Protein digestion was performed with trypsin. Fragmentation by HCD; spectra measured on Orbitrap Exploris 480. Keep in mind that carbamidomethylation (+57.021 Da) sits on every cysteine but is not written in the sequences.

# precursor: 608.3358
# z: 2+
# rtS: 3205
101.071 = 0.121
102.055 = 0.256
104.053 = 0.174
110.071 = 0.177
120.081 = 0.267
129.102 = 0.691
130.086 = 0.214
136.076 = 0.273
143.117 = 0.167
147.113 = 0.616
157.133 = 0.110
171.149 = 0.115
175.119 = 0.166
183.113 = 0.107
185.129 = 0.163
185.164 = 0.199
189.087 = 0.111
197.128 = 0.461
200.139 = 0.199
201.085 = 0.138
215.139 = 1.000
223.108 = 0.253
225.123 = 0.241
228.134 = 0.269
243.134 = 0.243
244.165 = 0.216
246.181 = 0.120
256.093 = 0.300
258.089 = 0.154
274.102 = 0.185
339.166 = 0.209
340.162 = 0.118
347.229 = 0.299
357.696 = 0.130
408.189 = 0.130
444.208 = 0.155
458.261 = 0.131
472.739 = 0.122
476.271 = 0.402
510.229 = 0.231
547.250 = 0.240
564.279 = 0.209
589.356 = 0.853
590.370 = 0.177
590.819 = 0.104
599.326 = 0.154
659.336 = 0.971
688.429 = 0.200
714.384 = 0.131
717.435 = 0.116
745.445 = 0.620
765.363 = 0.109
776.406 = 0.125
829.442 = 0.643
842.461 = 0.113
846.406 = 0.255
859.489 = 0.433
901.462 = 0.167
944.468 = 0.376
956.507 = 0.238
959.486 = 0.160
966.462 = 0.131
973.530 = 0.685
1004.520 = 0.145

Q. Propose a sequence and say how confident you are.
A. ELNNGVIETVK (90%)

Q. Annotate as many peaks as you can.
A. 102.055 -> a1; 129.102 -> y1-18; 130.086 -> y1-17; 147.113 -> y1; 200.139 -> int(LN-28); 215.139 -> a2; 225.123 -> b2-18; 228.134 -> int(LN); 243.134 -> b2; 246.181 -> y2; 339.166 -> b3-18; 347.229 -> y3; 458.261 -> y4-18; 476.271 -> y4; 510.229 -> b5-18; 589.356 -> y5; 599.326 -> parent-18^2; 688.429 -> y6; 745.445 -> y7; 842.461 -> y8-17; 859.489 -> y8; 956.507 -> y9-17; 973.530 -> y9